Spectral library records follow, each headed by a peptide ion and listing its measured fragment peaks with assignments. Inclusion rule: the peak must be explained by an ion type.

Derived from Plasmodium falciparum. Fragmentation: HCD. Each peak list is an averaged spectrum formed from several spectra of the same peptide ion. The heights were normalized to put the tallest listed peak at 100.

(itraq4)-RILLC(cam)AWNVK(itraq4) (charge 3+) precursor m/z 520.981
145.108 26 tag ion
159.092 97 W immonium
291.216 100 y1
390.284 45 y2
400.751 50 b5(2+)
436.269 21 b6(2+)
504.328 73 y3
515.308 24 parent-NH3(3+)
640.464 19 b4
690.408 25 y4
800.497 17 b5
843.537 41 a6
871.533 47 b6
ID confidence: firm

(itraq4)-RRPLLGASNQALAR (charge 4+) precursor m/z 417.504
158.093 22 y1-NH3
175.119 87 y1
185.129 11 internal AL
229.130 25 y2-NH3
246.156 86 y2
359.240 100 y3
410.768 19 b6-NH3(2+)
419.281 49 b6(2+)
430.277 62 y4
454.799 60 b7(2+)
489.310 61 b8-H2O(2+)
498.316 30 b8(2+)
546.332 10 b9-H2O(2+)
546.826 22 b9-NH3(2+)
555.337 77 b9(2+)
610.853 24 b10-NH3(2+)
ID confidence: firm

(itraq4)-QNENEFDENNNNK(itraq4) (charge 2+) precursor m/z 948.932
145.107 64 tag ion
245.172 24 a1
273.167 80 b1
291.214 70 y1
387.210 30 b2
388.230 14 y2-NH3
405.256 100 y2
488.257 27 a3
502.273 18 y3-NH3
516.251 61 b3
519.298 68 y3
630.293 43 b4
633.344 74 y4
731.339 30 a5
759.335 58 b5
859.398 26 y6-NH3
878.405 23 a6
906.402 18 b6
940.407 35 parent-NH3(2+)
940.910 57 parent-NH3(2+) iso1
993.439 9 a7
1004.403 17 b7-NH3
1021.431 46 b7
1150.471 16 b8
ID confidence: firm

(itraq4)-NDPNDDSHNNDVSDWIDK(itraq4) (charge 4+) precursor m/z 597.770
110.072 13 H immonium
145.109 10 tag ion
159.092 69 W immonium
229.094 7 internal NN
230.078 5 internal ND
259.153 7 b1
291.216 100 y1
374.181 43 b2
406.244 76 y2
519.330 32 y3
520.217 5 b8(2+)
577.239 10 b9(2+)
634.260 8 b10(2+)
691.774 43 b11(2+)
700.306 9 b5
705.411 5 y4
741.309 7 b12(2+)
815.333 10 b6
833.333 5 b14-H2O(2+)
833.830 7 b14-NH3(2+)
842.339 18 b14(2+)
902.364 5 b7
ID confidence: firm

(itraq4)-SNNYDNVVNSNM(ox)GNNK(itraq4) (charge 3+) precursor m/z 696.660
136.075 9 Y immonium
230.077 9 internal DN
291.214 22 y1
405.255 33 y2
460.224 13 b3
462.716 6 y7(2+)
576.320 31 y4
623.288 15 b4
723.353 12 y5
738.313 26 b5
739.307 15 b5 iso1
837.398 11 y6
852.357 100 b6
924.426 18 y7
951.426 72 b7
974.477 18 y8-CH4SO
1021.451 12 y8-NH3
1038.469 31 y8
1039.464 35 y8 iso1
ID confidence: firm